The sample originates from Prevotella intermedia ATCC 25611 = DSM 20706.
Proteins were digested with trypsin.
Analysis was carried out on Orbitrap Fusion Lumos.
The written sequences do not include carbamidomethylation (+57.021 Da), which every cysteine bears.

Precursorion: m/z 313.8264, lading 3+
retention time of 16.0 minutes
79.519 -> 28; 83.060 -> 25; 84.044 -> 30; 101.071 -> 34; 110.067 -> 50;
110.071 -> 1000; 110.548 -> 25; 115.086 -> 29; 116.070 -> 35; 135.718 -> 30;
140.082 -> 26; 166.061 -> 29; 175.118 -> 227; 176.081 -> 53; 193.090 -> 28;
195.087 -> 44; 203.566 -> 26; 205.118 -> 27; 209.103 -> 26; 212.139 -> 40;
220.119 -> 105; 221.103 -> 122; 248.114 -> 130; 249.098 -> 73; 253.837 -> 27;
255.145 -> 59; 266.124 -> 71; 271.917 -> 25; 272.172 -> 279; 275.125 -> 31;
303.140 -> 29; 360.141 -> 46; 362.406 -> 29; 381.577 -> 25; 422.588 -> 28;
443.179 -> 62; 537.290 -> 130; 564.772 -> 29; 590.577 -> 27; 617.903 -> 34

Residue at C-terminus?
The residue is arginine (R).

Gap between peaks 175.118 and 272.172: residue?
That is a gap of 97.054, so it matches proline (P) (residue mass 97.053).

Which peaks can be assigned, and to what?
- y1, 175.118
- y2, 272.172
- y3(2+), 205.118
- y5, 537.290
- b2, 266.124
- y2-NH3, 255.145
- b2-H2O, 248.114
- b2-NH3, 249.098
- b3-H2O(2+), 193.090
- b4-NH3, 443.179
- a1, 101.071
- internal-HG, 195.087
- internal-AH, 209.103
- internal-HH, 275.125
- imm Q-NH3, 84.044
- imm H, 110.071

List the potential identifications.
QHHGAHPR (0.99)

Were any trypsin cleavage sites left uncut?
Count: 0.

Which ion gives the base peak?
The identity of the m/z 110.071 peak is imm H: the immonium ion of histidine.

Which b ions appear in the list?
b2.